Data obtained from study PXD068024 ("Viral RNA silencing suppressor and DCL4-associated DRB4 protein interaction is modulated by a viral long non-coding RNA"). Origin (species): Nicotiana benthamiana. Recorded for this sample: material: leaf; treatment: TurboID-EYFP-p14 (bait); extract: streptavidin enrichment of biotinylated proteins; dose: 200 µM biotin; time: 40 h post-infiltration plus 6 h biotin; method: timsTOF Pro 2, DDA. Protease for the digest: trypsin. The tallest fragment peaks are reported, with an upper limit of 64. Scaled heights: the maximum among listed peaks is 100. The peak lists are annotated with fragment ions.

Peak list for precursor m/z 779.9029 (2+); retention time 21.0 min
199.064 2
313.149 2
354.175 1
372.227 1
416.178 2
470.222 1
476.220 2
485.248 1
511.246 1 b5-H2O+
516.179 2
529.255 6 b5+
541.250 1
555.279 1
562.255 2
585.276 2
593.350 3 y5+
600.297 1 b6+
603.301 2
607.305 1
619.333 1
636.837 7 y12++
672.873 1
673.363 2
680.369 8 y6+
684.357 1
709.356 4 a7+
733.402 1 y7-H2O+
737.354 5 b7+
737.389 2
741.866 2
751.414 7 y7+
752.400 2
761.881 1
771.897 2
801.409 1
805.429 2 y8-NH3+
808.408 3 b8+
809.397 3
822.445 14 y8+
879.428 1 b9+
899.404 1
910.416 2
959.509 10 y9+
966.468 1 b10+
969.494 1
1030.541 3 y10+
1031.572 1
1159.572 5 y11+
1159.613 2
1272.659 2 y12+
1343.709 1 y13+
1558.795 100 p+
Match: SQALEAHAASFASLR 99%
Mods: none | Chemical formula: C67H107N21O22 | Theoretical neutral mass: 1557.7900 Da | Precursor mass error: +0.8 ppm | Intensity explained: 79% | Backbone bonds with an ion: 9 of 14 | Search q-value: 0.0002